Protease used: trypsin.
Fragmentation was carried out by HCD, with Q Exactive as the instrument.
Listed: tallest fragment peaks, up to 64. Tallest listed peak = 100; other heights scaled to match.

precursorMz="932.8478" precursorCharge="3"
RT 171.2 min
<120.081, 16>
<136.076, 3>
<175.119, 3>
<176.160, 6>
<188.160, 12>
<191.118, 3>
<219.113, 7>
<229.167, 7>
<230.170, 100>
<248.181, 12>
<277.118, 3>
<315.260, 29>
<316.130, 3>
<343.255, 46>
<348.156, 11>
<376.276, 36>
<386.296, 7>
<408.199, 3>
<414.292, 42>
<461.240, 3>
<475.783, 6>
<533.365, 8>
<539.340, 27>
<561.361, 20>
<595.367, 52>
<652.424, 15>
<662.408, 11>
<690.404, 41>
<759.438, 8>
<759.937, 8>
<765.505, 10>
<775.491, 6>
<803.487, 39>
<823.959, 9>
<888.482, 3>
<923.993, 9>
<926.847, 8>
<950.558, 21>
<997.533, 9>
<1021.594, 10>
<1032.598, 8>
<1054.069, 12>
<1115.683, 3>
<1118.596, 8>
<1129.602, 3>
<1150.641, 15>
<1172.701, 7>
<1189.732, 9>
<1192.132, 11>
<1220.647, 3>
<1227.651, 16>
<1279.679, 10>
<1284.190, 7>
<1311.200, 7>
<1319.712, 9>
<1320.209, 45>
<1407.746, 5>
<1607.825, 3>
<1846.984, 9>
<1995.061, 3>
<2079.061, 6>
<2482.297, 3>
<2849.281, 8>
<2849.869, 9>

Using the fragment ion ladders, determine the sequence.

Precursor at m/z 932.8478 and 3+, hence neutral mass 2795.522 Da.

y series from the C-terminal end, starting value H2O + H+ (19.018):
y1 376.276: +357.258 = K(+229.16)
y2 539.340: +163.064 = Y
y3 652.424: +113.084 = L/I
y4 765.505: +113.081 = L/I
y 1189.732: +424.227 = a gap, left open
y 1846.984: +657.252 = a gap, left open
From: last y ion; to: whole peptide (MH+); difference: 949.54 = a gap, left open

The b series is read from the N-terminus and starts from a proton (1.007):
b1 343.255: +342.248 = L/I with the terminal +229.16
b2 414.292: +71.037 = A
b3 561.361: +147.069 = F
b4 690.404: +129.043 = E
b5 803.487: +113.083 = L/I
b6 950.558: +147.071 = F
b7 1021.594: +71.036 = A
b8 1150.641: +129.047 = E
b9 1279.679: +129.038 = E
b10 1407.746: +128.067 = Q
b12 1607.825: +200.079 = possibly A + E

Partial sequence: [TMT6plex]-LAFELFAEEQ[gap 200.079][gap 424.227]LLYK[TMT6plex]. L = Leu or Ile.

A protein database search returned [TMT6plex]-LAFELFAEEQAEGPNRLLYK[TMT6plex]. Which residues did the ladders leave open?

200.079 Da is AE, whose residues add up to 200.080.
424.227 Da is GPNR, whose residues add up to 424.218.
Whole peptide: calculated 2795.526 Da, measured 2795.522.

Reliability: 99%
Labelled peaks: tag ion at 230.170, y8^2 at 595.367, b1 at 343.255, b2 at 414.292, b4 at 690.404, b5 at 803.487, y1 at 376.276, a1 at 315.260, y2 at 539.340, b6 at 950.558, b3 at 561.361, imm(F) at 120.081, y19^2 at 1227.651, b8 at 1150.641, y3 at 652.424, y16^2 at 1054.069, internal AFE at 348.156, y18^2 at 1192.132, a4 at 662.408, y4 at 765.505, b7 at 1021.594, b9 at 1279.679, y15^2 at 997.533, y8 at 1189.732, y14 at 1846.984, y14^2 at 923.993, y12^2 at 823.959, precursor-18^3 at 926.847, y11^2 iso1 at 759.937, y11^2 at 759.438, a3 at 533.365, y17^2 at 1118.596, internal AF at 219.113, y8-17 at 1172.701, a2 at 386.296, a5 at 775.491, b10 at 1407.746, b12 at 1607.825, imm(Y) at 136.076, internal AF-28 at 191.118, b18^2 at 1129.602, internal AFEL at 461.240, y7-17 at 1115.683, internal FE at 277.118, y13^2 at 888.482